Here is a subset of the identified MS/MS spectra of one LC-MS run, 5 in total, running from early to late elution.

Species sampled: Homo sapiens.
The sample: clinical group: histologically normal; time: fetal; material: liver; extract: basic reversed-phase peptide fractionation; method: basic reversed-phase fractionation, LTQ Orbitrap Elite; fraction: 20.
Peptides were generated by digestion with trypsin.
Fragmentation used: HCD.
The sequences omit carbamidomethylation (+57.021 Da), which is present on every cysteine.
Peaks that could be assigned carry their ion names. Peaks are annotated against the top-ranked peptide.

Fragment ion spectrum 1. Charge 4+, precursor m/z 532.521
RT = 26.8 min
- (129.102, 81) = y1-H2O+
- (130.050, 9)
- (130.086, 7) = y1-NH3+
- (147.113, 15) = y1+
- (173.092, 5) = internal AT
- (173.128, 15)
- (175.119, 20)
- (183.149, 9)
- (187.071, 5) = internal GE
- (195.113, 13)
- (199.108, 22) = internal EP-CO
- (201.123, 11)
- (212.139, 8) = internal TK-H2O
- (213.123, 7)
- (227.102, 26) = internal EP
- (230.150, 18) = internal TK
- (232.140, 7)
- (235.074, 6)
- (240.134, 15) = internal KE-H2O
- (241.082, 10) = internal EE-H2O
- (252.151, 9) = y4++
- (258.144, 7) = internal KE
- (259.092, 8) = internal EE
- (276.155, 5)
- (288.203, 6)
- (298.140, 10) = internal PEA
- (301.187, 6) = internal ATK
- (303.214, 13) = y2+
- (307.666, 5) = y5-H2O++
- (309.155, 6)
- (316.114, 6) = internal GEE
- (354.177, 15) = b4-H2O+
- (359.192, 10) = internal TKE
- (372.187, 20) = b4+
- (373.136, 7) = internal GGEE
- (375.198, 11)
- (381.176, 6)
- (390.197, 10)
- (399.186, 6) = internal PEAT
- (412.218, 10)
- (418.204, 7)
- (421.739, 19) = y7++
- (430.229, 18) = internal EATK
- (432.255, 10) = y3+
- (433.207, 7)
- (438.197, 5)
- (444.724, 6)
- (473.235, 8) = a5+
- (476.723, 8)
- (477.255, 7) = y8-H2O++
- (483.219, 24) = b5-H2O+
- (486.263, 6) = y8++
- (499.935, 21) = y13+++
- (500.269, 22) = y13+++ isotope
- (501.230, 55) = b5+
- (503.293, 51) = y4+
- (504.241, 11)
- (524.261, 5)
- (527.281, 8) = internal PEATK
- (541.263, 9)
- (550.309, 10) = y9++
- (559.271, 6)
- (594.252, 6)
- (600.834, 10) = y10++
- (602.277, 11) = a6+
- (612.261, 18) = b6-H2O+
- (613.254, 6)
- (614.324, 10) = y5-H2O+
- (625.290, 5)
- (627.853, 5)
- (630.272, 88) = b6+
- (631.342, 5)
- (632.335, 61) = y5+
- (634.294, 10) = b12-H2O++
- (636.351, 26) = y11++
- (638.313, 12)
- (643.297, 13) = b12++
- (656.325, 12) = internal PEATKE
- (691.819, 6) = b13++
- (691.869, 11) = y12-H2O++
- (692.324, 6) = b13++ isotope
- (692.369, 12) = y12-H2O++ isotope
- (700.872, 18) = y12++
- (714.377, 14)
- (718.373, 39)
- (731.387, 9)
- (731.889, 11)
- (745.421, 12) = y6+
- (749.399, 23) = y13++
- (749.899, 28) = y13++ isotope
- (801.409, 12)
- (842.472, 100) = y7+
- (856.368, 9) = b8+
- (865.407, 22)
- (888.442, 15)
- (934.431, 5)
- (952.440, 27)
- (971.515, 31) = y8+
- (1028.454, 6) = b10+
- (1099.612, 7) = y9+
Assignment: KGGEEEPEATKEPLEAERK
How sure: 99%
Not ruled out: n/a

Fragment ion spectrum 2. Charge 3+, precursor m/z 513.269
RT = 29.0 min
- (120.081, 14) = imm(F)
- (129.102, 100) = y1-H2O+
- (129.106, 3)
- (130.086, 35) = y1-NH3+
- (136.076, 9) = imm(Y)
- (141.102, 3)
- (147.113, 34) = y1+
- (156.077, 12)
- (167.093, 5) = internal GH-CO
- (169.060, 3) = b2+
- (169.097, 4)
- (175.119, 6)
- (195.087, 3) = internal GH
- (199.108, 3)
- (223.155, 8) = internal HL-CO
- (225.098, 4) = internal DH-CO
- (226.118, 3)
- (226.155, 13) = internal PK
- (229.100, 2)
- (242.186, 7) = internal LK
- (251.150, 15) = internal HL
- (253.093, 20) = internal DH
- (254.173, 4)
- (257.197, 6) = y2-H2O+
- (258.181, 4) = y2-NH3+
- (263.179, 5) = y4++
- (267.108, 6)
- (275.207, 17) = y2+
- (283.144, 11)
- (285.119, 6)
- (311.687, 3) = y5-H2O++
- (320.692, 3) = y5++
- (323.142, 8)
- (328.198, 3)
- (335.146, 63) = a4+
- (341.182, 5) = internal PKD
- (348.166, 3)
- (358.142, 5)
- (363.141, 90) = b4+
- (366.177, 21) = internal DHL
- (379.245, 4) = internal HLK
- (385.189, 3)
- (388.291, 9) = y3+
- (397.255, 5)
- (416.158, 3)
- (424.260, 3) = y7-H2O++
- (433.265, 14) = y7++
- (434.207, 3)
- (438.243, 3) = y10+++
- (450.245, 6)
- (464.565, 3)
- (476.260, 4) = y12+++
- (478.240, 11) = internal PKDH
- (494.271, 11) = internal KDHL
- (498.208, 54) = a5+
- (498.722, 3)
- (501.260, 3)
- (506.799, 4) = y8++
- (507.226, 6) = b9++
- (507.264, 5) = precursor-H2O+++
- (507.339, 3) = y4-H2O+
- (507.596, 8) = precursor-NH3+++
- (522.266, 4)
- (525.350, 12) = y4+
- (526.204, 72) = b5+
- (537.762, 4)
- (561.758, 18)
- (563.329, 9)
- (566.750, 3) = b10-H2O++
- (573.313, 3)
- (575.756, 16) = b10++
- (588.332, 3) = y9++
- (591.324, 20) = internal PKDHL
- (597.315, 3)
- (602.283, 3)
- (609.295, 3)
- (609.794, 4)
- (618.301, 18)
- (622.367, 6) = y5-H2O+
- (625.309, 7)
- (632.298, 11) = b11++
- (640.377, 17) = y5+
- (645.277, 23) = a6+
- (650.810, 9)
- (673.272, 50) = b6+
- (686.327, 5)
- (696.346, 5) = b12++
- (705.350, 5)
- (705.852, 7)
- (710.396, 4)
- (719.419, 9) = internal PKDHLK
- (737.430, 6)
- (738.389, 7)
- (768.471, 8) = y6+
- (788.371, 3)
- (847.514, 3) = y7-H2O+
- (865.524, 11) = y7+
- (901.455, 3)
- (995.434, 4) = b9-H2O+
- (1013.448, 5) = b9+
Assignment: [Gln->pyro-Glu]-QGGHYFPKDHLKK
How sure: 99%
Not ruled out: n/a

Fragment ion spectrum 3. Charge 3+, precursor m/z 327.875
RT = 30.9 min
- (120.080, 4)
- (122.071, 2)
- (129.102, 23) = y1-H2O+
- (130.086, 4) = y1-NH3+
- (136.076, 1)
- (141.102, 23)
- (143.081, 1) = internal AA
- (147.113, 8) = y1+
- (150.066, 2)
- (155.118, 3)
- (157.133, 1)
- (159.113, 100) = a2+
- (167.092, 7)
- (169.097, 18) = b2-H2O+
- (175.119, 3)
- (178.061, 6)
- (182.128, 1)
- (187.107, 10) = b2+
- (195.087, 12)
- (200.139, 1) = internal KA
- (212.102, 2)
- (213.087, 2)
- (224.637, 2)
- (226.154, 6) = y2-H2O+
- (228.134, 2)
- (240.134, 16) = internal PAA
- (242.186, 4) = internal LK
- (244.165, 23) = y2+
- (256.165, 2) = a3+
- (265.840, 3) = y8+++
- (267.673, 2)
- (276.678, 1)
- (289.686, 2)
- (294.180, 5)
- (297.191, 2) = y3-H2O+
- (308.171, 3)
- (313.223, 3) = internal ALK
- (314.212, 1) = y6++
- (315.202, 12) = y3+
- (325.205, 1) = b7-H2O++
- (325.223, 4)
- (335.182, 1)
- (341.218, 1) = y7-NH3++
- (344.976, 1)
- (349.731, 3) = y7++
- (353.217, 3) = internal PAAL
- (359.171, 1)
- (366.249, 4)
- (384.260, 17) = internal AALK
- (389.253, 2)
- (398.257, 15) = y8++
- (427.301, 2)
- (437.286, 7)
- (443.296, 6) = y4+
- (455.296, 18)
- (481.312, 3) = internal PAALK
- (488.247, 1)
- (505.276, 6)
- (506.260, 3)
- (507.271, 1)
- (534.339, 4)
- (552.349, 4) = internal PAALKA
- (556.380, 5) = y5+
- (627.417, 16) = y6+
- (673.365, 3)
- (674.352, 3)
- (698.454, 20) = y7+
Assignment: SVPAALKAPK
How sure: 99%
Not ruled out: n/a

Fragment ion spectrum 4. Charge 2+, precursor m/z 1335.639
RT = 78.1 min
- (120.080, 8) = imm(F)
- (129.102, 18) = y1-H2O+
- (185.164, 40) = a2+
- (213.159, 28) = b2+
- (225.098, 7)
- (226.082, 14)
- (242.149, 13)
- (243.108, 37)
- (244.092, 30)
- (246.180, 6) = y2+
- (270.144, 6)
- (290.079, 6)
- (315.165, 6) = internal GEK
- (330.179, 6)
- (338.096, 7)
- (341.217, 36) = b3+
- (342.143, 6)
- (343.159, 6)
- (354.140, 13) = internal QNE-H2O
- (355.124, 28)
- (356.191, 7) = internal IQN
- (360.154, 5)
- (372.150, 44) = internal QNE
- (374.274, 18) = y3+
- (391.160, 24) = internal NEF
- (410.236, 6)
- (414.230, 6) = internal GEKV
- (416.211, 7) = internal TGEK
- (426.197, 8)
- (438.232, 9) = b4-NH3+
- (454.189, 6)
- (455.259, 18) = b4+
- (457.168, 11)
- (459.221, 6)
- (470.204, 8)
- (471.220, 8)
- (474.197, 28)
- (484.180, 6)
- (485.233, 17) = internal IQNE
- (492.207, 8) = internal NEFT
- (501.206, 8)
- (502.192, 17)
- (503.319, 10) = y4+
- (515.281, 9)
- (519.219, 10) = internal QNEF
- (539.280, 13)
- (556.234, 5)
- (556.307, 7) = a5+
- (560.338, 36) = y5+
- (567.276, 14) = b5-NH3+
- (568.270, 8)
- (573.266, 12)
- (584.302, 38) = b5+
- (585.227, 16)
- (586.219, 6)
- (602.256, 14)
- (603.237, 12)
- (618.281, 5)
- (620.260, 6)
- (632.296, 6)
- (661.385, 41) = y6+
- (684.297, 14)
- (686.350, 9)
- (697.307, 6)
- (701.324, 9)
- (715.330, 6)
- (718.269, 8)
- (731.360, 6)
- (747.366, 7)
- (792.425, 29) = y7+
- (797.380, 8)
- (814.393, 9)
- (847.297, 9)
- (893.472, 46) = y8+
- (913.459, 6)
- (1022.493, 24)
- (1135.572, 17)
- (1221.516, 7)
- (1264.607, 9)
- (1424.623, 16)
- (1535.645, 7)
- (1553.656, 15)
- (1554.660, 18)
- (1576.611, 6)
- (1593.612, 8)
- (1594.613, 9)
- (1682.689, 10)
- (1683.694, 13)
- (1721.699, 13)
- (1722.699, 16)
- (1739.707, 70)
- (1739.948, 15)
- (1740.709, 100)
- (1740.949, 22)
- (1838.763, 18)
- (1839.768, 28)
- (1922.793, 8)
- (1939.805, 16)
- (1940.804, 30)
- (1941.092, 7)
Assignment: VIQNEFTVGEECELETMTGEKVK
How sure: 99%
Not ruled out: n/a

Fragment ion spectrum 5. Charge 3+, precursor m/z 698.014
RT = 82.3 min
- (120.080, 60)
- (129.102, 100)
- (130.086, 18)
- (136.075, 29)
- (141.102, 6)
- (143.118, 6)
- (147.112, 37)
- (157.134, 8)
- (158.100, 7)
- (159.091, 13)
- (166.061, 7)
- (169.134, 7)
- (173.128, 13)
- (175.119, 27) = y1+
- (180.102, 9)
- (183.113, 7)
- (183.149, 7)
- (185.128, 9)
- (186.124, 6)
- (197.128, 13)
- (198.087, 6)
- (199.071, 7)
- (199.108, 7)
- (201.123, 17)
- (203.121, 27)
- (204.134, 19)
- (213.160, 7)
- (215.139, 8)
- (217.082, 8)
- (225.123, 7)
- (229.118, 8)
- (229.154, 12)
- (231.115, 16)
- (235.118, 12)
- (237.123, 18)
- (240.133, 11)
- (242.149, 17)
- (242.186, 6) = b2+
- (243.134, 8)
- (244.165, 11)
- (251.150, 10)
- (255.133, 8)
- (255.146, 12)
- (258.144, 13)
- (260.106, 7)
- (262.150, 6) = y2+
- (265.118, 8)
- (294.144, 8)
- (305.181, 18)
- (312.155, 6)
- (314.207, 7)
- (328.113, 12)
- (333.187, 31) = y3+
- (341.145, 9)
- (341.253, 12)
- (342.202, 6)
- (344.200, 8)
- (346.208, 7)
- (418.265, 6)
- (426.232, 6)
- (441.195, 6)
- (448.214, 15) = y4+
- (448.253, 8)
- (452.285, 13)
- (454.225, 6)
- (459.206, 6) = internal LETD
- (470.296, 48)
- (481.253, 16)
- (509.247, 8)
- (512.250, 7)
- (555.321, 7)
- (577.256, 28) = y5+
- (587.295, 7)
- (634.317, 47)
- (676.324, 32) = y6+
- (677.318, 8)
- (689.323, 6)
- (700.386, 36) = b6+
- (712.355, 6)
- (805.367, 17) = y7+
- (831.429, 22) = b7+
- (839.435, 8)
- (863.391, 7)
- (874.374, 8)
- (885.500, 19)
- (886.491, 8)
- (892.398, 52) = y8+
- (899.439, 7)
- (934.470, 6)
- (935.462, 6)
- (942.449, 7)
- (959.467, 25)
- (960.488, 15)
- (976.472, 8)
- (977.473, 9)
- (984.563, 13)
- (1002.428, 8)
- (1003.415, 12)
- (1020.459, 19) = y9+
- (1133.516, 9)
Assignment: KLETDLMQLQSEVEDASR
How sure: 99%
Not ruled out: n/a